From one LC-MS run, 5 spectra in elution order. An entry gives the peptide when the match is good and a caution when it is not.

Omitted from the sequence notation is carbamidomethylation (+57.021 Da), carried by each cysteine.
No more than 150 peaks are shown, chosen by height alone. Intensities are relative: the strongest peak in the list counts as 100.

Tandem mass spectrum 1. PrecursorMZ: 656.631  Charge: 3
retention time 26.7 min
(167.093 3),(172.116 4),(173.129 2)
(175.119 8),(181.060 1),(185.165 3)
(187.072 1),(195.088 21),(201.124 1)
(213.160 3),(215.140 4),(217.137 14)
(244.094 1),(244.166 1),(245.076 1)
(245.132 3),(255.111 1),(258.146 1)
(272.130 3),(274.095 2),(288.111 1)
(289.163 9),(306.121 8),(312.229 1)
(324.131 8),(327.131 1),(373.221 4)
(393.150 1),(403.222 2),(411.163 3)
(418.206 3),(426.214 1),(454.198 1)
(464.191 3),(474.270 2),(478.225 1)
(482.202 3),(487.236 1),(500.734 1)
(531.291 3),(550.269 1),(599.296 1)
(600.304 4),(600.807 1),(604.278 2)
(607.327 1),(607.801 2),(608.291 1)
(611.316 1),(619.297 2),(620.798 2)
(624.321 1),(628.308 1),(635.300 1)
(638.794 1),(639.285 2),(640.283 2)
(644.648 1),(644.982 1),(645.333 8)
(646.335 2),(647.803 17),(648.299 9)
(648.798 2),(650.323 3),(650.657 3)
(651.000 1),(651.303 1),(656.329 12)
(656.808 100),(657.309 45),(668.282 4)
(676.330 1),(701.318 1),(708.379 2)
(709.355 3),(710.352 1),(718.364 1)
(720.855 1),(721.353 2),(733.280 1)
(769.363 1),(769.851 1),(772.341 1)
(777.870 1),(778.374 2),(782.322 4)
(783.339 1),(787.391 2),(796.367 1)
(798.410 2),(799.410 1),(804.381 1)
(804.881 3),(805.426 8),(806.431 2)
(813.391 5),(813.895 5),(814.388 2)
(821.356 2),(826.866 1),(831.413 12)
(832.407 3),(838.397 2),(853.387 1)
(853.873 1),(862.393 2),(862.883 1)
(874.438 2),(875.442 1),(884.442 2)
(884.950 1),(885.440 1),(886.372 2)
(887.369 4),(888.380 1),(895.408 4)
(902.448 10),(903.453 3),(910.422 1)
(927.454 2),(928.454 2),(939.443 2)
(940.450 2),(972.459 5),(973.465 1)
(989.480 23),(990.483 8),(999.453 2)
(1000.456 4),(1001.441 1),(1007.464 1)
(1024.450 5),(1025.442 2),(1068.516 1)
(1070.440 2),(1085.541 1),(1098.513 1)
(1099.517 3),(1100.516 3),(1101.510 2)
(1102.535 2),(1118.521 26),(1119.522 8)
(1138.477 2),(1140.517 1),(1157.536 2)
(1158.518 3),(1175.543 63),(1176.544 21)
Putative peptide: MIANSLNHDS(ph)PPHTPTR
Reliability: almost certain
Neutral mass: 1966.871 Da
Annotated peaks:
mz,ion
175.119,y1
373.221,y3
474.270,y4
611.316,y5
708.379,y6
805.426,y7
403.222,y7++
769.851,y13++
826.866,y14++
862.393,y15++
245.132,b2
874.438,y8-H3PO4
989.480,y9-H3PO4
1070.440,y9-NH3
620.798,y11-H3PO4++
720.855,y13-H3PO4++
777.870,y14-H3PO4++
813.391,y15-H3PO4++
853.387,y15-H2O++
853.873,y15-NH3++
910.422,y16-NH3++
217.137,a2
721.353,y13-H3PO4++ iso1
778.374,y14-H3PO4++ iso1
806.431,y7 iso1
813.895,y15-H3PO4++ iso1
875.442,y8-H3PO4 iso1
990.483,y9-H3PO4 iso1
Likely interfering peptide: HGESAWNLENR/2 at m/z 656.81, with b2 195.088, y2 289.163, b3 324.131, b4 411.163, y3 418.206, b5 482.202, y4 531.291, y5 645.333, b6 668.282, b7 782.322, y6 831.413, b8 895.408, y7 902.448, b9 1024.450, y9 1118.521, y10 1175.543

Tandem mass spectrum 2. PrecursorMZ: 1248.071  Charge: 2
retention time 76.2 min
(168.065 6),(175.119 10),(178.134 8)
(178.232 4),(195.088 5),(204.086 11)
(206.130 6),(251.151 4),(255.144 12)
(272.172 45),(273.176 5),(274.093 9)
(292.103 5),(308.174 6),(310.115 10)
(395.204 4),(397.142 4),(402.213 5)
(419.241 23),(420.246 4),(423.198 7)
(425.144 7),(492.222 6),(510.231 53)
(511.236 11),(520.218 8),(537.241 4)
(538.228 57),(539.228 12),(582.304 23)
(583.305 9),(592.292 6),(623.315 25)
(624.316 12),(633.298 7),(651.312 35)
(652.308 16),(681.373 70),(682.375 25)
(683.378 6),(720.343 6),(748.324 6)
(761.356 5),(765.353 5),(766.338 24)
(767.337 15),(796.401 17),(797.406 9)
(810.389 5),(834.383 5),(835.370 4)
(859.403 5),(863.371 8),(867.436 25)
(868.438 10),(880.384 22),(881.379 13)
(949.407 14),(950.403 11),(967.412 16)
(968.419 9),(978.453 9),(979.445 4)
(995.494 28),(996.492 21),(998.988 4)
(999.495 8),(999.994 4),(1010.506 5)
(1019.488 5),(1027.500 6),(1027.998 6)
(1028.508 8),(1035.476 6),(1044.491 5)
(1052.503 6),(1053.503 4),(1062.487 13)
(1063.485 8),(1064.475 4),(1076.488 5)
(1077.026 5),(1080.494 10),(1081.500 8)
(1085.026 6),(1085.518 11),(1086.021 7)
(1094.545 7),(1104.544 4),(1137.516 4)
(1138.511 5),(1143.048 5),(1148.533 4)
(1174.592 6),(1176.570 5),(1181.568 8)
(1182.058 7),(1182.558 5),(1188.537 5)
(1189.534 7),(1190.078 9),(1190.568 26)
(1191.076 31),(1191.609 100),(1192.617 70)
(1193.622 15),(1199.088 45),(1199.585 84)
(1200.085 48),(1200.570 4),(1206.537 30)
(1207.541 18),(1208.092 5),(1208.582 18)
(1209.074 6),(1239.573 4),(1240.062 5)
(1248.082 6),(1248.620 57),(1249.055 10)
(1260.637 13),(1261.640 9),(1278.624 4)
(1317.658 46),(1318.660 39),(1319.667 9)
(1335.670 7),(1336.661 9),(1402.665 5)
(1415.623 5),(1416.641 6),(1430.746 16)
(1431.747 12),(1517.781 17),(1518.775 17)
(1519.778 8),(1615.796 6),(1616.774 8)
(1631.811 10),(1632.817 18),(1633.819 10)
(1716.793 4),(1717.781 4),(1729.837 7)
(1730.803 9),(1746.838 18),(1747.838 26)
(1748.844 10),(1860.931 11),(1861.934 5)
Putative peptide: LDDGHLNNS(ph)LGSPVQADVYFPR via the M+1 peak
Reliability: highly likely
Neutral mass: 2494.127 Da (M+1 peak)
Annotated peaks:
mz,ion
175.119,y1
272.172,y2
419.241,y3
582.304,y4
681.373,y5
796.401,y6
867.436,y7
995.494,y8
1191.609,y10
1335.670,y12
538.228,b5
651.312,b6
765.353,b7
255.144,y2-NH3
402.213,y3-NH3
1174.592,y10-NH3
1260.637,y11-H2O
1317.658,y12-H2O
1430.746,y13-H2O
1517.781,y14-H3PO4
1631.811,y15-H3PO4
520.218,b5-H2O
633.298,b6-H2O
748.324,b7-NH3
510.231,a5
623.315,a6
195.088,int. GH
251.151,int. HL
308.174,int. GHL
310.115,int. DGH
423.198,int. DGHL
425.144,int. DDGH
273.176,y2 iso1
420.246,y3 iso1
511.236,a5 iso1
539.228,b5 iso1
583.305,y4 iso1
624.316,a6 iso1
682.375,y5 iso1
683.378,y5 iso2
797.406,y6 iso1
868.438,y7 iso1
996.492,y8 iso1
1192.617,y10 iso1
1193.622,y10 iso2
1261.640,y11-H2O iso1
1318.660,y12-H2O iso1
1319.667,y12-H2O iso2
1431.747,y13-H2O iso1
1518.775,y14-H3PO4 iso1
1519.778,y14-H3PO4 iso2
1632.817,y15-H3PO4 iso1
1633.819,y15-H3PO4 iso2

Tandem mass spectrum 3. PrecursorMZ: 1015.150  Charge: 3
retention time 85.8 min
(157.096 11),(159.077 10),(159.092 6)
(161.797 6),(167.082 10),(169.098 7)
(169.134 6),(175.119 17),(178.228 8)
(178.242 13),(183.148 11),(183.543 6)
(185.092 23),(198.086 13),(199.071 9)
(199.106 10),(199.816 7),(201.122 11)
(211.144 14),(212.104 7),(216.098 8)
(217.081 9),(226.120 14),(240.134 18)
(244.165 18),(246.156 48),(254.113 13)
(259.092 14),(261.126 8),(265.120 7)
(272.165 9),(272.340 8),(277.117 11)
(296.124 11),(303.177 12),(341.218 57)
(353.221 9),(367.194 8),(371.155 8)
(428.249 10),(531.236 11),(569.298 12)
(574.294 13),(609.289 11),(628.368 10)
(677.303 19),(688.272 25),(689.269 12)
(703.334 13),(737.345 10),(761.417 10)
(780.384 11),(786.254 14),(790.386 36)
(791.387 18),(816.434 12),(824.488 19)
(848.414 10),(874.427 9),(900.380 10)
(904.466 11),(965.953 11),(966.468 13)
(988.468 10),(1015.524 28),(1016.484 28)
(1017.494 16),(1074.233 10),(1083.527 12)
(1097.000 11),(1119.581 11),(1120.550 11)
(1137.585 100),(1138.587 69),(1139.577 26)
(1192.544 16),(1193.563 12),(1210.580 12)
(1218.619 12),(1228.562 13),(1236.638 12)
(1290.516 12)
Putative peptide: ASGQSFEVILKSPSDLS(ph)PES(ph)PVLSSPPK
Reliability: less likely
Other contenders: ASGQS(ph)FEVILKSPSDLS(ph)PESPVLSSPPK (less likely); ASGQSFEVILKS(ph)PSDLS(ph)PESPVLSSPPK (less likely); ASGQS(ph)FEVILKSPSDLSPES(ph)PVLSSPPK (less likely)
Localization is not certain.
Neutral mass: 3042.428 Da
Annotated peaks (top candidate):
mz,ion
244.165,y2
341.218,y3
428.249,y4
628.368,y6
824.488,y8
609.289,y11++
159.077,b2
216.098,b3
198.086,b3-H2O

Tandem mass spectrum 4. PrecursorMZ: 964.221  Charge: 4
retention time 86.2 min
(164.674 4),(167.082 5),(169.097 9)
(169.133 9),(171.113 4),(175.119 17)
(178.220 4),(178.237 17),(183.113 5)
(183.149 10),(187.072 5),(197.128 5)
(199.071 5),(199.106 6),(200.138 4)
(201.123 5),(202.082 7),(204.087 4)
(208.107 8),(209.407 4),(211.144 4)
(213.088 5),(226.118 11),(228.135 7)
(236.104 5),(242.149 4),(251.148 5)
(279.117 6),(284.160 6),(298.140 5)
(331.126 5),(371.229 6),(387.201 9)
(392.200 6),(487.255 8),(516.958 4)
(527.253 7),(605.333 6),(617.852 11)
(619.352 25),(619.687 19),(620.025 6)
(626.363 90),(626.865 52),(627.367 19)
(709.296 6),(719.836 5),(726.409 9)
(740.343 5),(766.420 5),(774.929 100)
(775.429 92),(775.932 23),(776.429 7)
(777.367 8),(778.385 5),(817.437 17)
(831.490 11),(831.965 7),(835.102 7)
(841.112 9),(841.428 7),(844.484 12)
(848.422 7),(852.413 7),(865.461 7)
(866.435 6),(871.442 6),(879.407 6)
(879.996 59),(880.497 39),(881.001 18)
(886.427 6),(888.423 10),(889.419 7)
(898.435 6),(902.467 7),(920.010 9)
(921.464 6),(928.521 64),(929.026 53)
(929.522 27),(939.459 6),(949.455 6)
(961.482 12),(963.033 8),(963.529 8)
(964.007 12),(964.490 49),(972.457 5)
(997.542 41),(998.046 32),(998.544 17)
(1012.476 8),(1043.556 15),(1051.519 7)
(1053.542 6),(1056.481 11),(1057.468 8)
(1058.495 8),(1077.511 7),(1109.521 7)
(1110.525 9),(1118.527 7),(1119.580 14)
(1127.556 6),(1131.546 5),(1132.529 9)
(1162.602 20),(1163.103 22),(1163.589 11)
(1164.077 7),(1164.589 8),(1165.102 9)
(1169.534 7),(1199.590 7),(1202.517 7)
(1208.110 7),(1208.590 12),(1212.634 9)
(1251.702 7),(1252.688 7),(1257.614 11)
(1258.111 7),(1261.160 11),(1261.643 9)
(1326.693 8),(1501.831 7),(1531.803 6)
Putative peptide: GLLSQNGSFGPSPVSGGECS(ph)PPLPAEPPGRPLSATLSR
Reliability: about even
Other contenders: GLLSQNGSFGPSPVS(ph)GGECSPPLPAEPPGRPLSATLSR (less likely); GLLSQNGSFGPS(ph)PVSGGECSPPLPAEPPGRPLSATLSR (less likely)
Localization is not certain.
Neutral mass: 3852.855 Da
Annotated peaks (top candidate):
mz,ion
175.119,y1
844.484,y8
1251.702,y12
626.363,y12++
726.409,y14++
774.929,y15++
516.958,y15+++
879.996,y17++
928.521,y18++
619.352,y18+++
171.113,b2
371.229,b4
961.482,b10
617.852,y12-NH3++
1531.803,y15-NH3
766.420,y15-NH3++
920.010,y18-NH3++
1208.110,y24-H3PO4++
1127.556,b12-H2O
169.097,int. PA
169.133,int. PV-CO
183.113,int. LS-H2O
183.149,int. PL-CO
187.072,int. GE
197.128,int. PV
201.123,int. LS
202.082,int. SGG
211.144,int. PL
284.160,int. SPV
298.140,int. PAE
331.126,int. SGGE
605.333,int. PPLPAE
619.687,y18+++ iso1
620.025,y18+++ iso2
626.865,y12++ iso1
627.367,y12++ iso2
775.429,y15++ iso1
775.932,y15++ iso2
776.429,y15++ iso3
880.497,y17++ iso1
881.001,y17++ iso2
929.026,y18++ iso1
929.522,y18++ iso2

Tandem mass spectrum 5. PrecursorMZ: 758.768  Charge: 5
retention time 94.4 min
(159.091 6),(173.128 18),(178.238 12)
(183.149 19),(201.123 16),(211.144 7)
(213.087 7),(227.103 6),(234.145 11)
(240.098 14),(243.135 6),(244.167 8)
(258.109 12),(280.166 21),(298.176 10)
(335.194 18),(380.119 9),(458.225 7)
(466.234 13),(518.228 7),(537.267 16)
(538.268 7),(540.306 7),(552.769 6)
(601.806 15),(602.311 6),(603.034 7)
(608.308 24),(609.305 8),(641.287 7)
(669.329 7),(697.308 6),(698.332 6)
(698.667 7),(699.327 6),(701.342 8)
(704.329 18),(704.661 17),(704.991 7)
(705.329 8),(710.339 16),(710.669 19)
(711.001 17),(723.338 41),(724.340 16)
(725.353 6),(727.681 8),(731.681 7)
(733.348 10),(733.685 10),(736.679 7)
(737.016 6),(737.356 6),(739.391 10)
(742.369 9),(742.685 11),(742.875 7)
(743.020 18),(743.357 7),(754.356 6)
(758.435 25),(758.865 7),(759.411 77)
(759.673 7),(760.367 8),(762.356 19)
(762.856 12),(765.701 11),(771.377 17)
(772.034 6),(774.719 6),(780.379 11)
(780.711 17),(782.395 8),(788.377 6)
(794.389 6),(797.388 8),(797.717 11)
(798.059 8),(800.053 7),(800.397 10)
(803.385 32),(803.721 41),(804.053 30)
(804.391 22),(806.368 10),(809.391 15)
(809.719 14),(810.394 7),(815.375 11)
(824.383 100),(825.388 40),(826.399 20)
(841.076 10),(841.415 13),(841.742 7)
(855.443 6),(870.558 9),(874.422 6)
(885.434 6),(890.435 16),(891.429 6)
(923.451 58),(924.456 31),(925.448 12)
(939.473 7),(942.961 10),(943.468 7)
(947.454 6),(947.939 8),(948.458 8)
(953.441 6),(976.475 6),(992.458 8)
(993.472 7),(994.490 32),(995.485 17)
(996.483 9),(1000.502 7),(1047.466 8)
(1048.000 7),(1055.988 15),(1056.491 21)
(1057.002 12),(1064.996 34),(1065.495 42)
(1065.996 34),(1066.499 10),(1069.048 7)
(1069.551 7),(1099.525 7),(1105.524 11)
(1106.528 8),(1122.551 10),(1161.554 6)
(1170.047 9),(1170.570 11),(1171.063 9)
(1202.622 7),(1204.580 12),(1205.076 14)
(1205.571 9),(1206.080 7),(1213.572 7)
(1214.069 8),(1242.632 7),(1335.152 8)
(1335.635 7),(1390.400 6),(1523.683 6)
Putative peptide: EDQKGQEHTIDELKQDSFPISLEQAVTDAAMTSK
Reliability: highly likely
Neutral mass: 3788.804 Da
Annotated peaks:
mz,ion
234.145,y2
335.194,y3
466.234,y4
537.267,y5
608.308,y6
723.338,y7
824.383,y8
923.451,y9
994.490,y10
1122.551,y11
641.287,b11++
1523.683,b13
762.356,b13++
890.435,b15++
947.939,b16++
1064.996,b18++
710.339,b18+++
742.685,b19+++
1170.047,b20++
780.379,b20+++
1213.572,b21++
809.391,b21+++
806.368,y8-H2O
976.475,y10-H2O
1105.524,y11-NH3
552.769,y11-H2O++
939.473,y18-H2O++
518.228,b9-H2O++
697.308,b12-NH3++
1055.988,b18-H2O++
1161.554,b20-NH3++
1204.580,b21-H2O++
173.128,int. IS-CO
183.149,int. PI-CO
201.123,int. IS
211.144,int. PI
240.098,int. QE-H2O
243.135,int. EL
258.109,int. QE
280.166,int. PIS-H2O
298.176,int. PIS
458.225,int. SLEQ
540.306,int. PISLE
538.268,y5 iso1
710.669,b18+++ iso1
711.001,b18+++ iso2
724.340,y7 iso1
743.020,b19+++ iso1
743.357,b19+++ iso2
762.856,b13++ iso1
780.711,b20+++ iso1
809.719,b21+++ iso1
825.388,y8 iso1
826.399,y8 iso2
924.456,y9 iso1
995.485,y10 iso1
996.483,y10 iso2
1056.491,b18-H2O++ iso1
1065.495,b18++ iso1
1065.996,b18++ iso2
1066.499,b18++ iso3
1106.528,y11-NH3 iso1
1205.076,b21-H2O++ iso1
1205.571,b21-H2O++ iso2
1206.080,b21-H2O++ iso3
1214.069,b21++ iso1

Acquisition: The sample derives from Mus musculus. Conditions of this sample: strain: C57; material: sensorimotor cortex homogenate; treatment: alpha-synuclein preformed fibrils; time: 3 months post-injection; extract: phosphopeptide enrichment (PolyMAC). Proteins were proteolysed with trypsin. The measurements used Orbitrap Fusion Lumos as the mass spectrometer and HCD for fragmentation.